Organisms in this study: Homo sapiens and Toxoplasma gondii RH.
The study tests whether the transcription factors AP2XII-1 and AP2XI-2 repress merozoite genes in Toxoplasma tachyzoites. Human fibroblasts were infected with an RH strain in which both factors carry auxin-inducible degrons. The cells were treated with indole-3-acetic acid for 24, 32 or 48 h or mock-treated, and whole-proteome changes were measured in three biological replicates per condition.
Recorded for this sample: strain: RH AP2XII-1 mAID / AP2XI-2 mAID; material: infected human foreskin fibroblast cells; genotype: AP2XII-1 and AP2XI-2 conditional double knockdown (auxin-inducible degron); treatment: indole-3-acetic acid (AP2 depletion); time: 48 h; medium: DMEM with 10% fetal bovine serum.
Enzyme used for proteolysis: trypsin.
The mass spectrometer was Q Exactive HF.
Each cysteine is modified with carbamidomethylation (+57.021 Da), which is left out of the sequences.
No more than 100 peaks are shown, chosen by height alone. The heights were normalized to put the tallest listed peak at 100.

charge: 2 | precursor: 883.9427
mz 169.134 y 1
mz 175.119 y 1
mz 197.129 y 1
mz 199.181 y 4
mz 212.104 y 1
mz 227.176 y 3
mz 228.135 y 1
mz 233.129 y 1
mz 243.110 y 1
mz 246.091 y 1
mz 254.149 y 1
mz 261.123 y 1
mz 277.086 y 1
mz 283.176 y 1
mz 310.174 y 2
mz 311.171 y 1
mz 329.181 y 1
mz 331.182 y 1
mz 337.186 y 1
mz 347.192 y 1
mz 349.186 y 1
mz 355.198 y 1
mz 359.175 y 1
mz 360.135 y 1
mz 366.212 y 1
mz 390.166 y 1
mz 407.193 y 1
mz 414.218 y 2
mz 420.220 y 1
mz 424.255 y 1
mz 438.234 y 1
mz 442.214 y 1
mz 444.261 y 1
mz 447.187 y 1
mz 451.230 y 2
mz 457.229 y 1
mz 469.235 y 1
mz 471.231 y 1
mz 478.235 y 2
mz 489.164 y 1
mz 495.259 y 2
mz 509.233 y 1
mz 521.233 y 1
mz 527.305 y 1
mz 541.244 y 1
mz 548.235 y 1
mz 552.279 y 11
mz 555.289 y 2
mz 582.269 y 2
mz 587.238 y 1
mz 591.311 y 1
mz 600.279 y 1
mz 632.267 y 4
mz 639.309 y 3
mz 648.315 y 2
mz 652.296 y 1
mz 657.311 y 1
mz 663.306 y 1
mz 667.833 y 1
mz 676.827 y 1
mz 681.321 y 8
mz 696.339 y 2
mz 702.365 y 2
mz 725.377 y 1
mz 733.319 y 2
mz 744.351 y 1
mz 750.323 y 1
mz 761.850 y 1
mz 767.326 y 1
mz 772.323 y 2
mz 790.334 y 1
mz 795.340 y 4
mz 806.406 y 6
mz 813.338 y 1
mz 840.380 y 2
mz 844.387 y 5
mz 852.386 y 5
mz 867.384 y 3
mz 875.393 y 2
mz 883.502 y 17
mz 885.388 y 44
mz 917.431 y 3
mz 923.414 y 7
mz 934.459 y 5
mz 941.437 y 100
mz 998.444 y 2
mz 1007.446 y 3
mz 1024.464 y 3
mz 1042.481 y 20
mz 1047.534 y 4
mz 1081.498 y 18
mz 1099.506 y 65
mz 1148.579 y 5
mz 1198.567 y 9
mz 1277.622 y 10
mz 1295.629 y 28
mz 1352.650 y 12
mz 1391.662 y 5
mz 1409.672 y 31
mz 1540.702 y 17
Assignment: ILMGGPVGTPYEGGQYK
Confidence: 99%
Modifications: none
Monoisotopic mass: 1765.8709 Da
Bond coverage: 14 of 16
Protein match: Ubiquitin-conjugating enzyme E2, putative (BN1205_041140, B9Q3D0)
Taxon: Toxoplasma gondii
Labelled peaks: y2 (310.174), y3 (438.234), y4 (495.259), y5 (552.279), y6 (681.321), y7 (844.387), y8 (941.437), y9 (1042.481), y10 (1099.506), y11 (1198.567), y12 (1295.629), y12++ (648.315), y13 (1352.650), y13++ (676.827), y14 (1409.672), y15 (1540.702), b2 (227.176), y4-NH3 (478.235), y6-H2O (663.306), y9-H2O (1024.464), y10-H2O (1081.498), y10-H2O++ (541.244), y12-H2O (1277.622), y12-H2O++ (639.309), y14-H2O (1391.662), y14-H2O++ (696.339), y15-H2O++ (761.850), a2 (199.181), int. PV-CO (169.134), int. PV (197.129), int. GGP (212.104), int. PY-CO (233.129), int. GGQ (243.110), int. MGG (246.091), int. GPV (254.149), int. PY (261.123), int. GGPV (311.171), int. PVGT (355.198), int. LMGG (359.175), int. PYE (390.166), int. PYEG (447.187), int. PYEGGQ (632.267)